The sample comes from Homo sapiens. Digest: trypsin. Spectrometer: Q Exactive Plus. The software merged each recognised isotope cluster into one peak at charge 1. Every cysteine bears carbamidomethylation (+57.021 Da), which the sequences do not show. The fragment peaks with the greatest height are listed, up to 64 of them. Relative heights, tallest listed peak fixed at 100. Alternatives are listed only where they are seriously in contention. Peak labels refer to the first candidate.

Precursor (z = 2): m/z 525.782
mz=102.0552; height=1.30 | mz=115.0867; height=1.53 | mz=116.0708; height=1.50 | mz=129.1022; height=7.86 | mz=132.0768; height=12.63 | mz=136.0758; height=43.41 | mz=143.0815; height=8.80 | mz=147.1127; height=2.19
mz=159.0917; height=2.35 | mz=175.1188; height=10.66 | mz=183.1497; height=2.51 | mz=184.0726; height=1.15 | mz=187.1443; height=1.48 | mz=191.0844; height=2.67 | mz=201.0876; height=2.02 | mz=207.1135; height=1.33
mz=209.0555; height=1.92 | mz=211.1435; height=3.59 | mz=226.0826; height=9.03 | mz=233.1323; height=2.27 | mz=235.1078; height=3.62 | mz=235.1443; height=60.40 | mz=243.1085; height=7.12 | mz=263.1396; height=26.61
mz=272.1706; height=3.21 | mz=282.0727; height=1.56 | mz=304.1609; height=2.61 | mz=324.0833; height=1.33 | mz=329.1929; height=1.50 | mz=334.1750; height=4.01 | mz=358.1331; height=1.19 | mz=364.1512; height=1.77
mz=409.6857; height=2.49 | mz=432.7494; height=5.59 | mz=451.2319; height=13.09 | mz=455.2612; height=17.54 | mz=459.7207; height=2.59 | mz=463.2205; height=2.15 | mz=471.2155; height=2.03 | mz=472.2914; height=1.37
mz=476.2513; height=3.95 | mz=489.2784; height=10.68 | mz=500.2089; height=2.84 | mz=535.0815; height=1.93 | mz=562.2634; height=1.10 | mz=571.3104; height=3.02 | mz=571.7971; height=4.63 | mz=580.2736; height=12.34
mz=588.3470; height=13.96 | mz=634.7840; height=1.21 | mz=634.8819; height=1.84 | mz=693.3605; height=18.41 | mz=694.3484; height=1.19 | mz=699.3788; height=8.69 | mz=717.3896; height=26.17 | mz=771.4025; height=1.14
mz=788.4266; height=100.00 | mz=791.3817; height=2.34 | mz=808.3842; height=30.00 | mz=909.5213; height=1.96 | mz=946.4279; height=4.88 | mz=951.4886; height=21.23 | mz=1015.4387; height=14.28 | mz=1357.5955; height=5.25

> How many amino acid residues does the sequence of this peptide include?
Residues: 9.

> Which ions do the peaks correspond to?
102.0552: E immonium; 136.0758: Y immonium; 175.1188: y1; 201.0876: int AE; 207.1135: int YA-CO; 235.1078: int YA; 235.1443: a2; 263.1396: b2; 334.1750: b3; 364.1512: int YAE; 463.2205: b4; 476.2513: y8²⁺; 489.2784: y4; 588.3470: y5; 699.3788: y6-H2O; 717.3896: y6; 771.4025: y7-NH3; 788.4266: y7; 951.4886: y8

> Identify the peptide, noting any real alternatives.
VYAEVNSLR
Confidence in the match: 0.99

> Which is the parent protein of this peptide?
Casein kinase II subunit alpha' (CSNK2A2, P19784), residues 12 to 20.

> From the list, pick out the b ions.
b2, b3 and b4.

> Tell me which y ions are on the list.
y1, y4, y5, y6, y7 and y8.